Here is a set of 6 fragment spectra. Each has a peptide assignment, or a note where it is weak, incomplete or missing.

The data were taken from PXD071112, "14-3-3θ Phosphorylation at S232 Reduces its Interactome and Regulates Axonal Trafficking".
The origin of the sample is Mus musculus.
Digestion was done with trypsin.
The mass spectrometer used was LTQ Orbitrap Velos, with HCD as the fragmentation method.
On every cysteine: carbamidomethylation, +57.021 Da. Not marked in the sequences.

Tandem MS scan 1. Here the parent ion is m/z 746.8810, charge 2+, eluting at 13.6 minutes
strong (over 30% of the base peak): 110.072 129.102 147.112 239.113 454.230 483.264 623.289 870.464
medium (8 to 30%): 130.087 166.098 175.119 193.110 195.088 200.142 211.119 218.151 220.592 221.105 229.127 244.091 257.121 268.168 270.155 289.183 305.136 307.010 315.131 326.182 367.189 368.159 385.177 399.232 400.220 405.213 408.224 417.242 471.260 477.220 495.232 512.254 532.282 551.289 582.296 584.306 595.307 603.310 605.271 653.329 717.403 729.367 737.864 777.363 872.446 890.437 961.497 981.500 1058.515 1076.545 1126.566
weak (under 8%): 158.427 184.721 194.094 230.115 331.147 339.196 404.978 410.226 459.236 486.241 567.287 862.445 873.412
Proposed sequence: HTQGAQPGLADQAAK
Confidence in the match: very strong
Alternative assignments: none
Modifications: none
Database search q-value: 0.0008
Peak assignments: 147.112: y1, 218.151: y2, 289.183: y3, 417.242: y4, 532.282: y5, 603.310: y6, 870.464: y9, 1126.566: y12, 239.113: b2, 495.232: b5, 623.289: b6, 777.363: b8, 890.437: b9, 961.497: b10, 129.102: y1-H2O, 130.087: y1-NH3, 399.232: y4-H2O, 400.220: y4-NH3, 981.500: y10-NH3, 221.105: b2-H2O, 477.220: b5-H2O, 605.271: b6-H2O, 872.446: b9-H2O, 873.412: b9-NH3, 1058.515: b11-H2O, 211.119: a2, 862.445: a9, 737.864: precursor-H2O 2+, 230.115: int. TQ, 244.091: int. DQ, 315.131: int. ADQ, 454.230: int. PGLAD, 110.072: immonium H

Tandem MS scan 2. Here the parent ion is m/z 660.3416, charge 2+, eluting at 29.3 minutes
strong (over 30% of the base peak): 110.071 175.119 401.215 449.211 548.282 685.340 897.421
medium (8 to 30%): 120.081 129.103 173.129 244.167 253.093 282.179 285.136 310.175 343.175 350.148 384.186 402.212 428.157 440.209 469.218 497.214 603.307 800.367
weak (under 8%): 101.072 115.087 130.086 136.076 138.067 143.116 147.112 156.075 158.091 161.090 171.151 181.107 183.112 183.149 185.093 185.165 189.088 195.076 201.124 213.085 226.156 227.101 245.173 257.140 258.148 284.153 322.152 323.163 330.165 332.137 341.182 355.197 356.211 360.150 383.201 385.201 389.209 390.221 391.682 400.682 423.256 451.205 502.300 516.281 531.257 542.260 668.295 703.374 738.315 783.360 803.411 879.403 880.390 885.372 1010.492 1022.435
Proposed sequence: [-17.0265]-QVVLPDHFPER
Confidence in the match: very strong
Alternative assignments: none
Modifications: cyclisation to pyroglutamate on the N-terminus
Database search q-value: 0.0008
Peak assignments: 175.119: y1, 401.215: y3, 548.282: y4, 685.340: y5, 343.175: y5 2+, 800.367: y6, 400.682: y6 2+, 897.421: y7, 449.211: y7 2+, 1010.492: y8, 310.175: b3, 423.256: b4, 158.091: y1-NH3, 383.201: y3-H2O, 384.186: y3-NH3, 531.257: y4-NH3, 391.682: y6-H2O 2+, 879.403: y7-H2O, 880.390: y7-NH3, 440.209: y7-H2O 2+, 502.300: b5-H2O, 183.112: a2, 282.179: a3, 185.093: int. PD-CO, 213.085: int. PD, 227.101: int. PE, 253.093: int. DH, 257.140: int. HF-CO, 285.136: int. HF, 350.148: int. PDH, 497.214: int. PDHF, 101.072: immonium Q, 110.071: immonium H, 120.081: immonium F

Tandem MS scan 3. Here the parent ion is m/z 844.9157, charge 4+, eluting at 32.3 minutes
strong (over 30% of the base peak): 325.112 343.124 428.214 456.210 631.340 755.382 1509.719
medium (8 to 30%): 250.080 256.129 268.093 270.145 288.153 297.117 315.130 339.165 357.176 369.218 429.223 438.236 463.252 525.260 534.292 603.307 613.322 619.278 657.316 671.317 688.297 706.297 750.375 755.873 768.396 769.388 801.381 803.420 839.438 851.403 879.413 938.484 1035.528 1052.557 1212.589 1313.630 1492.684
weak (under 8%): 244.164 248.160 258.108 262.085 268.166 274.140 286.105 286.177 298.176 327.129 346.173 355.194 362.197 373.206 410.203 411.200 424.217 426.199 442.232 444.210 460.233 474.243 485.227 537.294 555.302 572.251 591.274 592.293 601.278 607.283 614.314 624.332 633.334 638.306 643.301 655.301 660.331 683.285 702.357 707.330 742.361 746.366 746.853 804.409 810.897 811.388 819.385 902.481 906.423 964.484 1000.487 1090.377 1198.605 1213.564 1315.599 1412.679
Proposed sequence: [-17.0265]-QSSGLYSLSSVVSVTSSSQPVTCNVAHPATNTK
Confidence in the match: very strong
Alternative assignments: none
Modifications: cyclisation to pyroglutamate on the N-terminus
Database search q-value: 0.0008
Peak assignments: 248.160: y2, 362.197: y3, 463.252: y4, 534.292: y5, 631.340: y6, 768.396: y7, 839.438: y8, 1052.557: y10, 1212.589: y11, 1313.630: y12, 657.316: y12 2+, 1412.679: y13, 1509.719: y14, 755.382: y14 2+, 1000.487: y19 2+, 286.105: b3, 343.124: b4, 456.210: b5, 619.278: b6, 706.297: b7, 819.385: b8, 906.423: b9, 613.322: y6-H2O, 614.314: y6-NH3, 750.375: y7-H2O, 1035.528: y10-NH3, 746.366: y14-H2O 2+, 746.853: y14-NH3 2+, 810.897: y15-NH3 2+, 268.093: b3-H2O, 325.112: b4-H2O, 688.297: b7-H2O, 801.381: b8-H2O, 258.108: a3, 315.130: a4, 428.214: a5, 591.274: a6, 256.129: int. SSV-H2O, 262.085: int. TC, 268.166: int. SVV-H2O, 270.145: int. PAT, 274.140: int. SSV, 286.177: int. SVV, 288.153: int. SLS, 298.176: int. PVT, 373.206: int. SSVV, 572.251: int. PVTCN, 671.317: int. PVTCNV

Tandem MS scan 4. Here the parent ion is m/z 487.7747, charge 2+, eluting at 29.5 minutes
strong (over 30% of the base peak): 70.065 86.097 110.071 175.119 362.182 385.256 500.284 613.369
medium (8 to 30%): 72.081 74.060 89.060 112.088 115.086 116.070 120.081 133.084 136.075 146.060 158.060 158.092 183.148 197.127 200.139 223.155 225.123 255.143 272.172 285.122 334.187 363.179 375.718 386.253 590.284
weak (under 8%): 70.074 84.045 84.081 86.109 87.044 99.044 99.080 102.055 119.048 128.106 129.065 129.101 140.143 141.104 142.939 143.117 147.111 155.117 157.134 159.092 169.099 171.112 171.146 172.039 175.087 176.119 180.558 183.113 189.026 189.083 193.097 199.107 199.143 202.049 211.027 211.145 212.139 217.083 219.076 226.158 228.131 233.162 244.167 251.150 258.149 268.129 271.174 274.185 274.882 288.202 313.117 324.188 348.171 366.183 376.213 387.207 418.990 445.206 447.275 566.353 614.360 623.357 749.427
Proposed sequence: [-17.0265]-QIHIDIPR
Confidence in the match: very strong
Alternative assignments: none
Modifications: cyclisation to pyroglutamate on the N-terminus
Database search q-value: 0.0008
Peak assignments: 175.119: y1, 272.172: y2, 385.256: y3, 500.284: y4, 613.369: y5, 375.718: y6 2+, 225.123: b2, 362.182: b3, 590.284: b5, 158.092: y1-NH3, 255.143: y2-NH3, 84.045: a1, 197.127: a2, 334.187: a3, 183.148: int. IP-CO, 211.145: int. IP, 223.155: int. IH-CO, 251.150: int. IH, 70.065: immonium P, 86.097: immonium L/I, 110.071: immonium H, 112.088: immonium R-NH3

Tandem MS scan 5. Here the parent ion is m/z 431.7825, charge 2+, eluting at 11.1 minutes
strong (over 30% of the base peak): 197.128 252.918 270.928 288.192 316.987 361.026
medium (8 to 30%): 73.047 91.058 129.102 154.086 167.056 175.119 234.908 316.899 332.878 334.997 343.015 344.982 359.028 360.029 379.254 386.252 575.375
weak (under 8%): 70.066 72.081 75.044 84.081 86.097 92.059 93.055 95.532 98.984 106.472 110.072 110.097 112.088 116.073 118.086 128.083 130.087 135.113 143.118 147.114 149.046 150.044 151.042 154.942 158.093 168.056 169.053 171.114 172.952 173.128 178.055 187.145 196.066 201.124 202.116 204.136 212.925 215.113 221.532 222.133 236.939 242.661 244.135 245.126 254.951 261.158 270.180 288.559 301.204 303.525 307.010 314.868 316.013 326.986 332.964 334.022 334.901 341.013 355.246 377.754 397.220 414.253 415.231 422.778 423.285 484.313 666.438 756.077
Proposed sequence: no confident match

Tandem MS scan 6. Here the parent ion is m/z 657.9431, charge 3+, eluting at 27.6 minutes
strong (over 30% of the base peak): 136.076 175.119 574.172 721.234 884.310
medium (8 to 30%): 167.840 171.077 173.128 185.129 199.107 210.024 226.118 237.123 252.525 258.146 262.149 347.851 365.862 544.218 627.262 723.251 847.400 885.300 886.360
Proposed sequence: unidentified